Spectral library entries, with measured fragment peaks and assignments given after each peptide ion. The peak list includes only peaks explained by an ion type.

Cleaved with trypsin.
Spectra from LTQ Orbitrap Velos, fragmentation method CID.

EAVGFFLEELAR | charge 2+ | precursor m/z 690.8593
246.155 (15) = y2
282.144 (8) = b3-H2O
339.166 (17) = b4-H2O
359.240 (12) = y3
486.233 (37) = b5-H2O
488.282 (28) = y4
504.243 (16) = b5
590.820 (53) = y10++
617.324 (47) = y5
633.300 (29) = b6-H2O
651.311 (13) = b6
730.407 (52) = y6
746.385 (15) = b7-H2O
764.395 (13) = b7
875.422 (6) = b8-H2O
877.475 (100) = y7
893.432 (8) = b8
1024.545 (15) = y8
1081.567 (46) = y9
1117.549 (8) = b10-H2O
1135.566 (12) = b10
1180.633 (6) = y10
1188.586 (6) = b11-H2O
1206.604 (7) = b11
Est. probability: 99%

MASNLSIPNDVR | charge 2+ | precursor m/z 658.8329
274.186 (8) = y2
489.244 (2) = a5
499.232 (2) = b5-H2O
500.215 (6) = b5-NH3
517.242 (14) = b5
548.795 (2) = y10-H2O++
557.794 (4) = y10++
586.261 (4) = b6-H2O
587.249 (3) = b6-NH3
600.308 (100) = y5
604.272 (4) = b6
699.347 (27) = b7-H2O
713.392 (11) = y6
717.358 (28) = b7
800.423 (31) = y7
1043.480 (5) = b10
Est. probability: 99%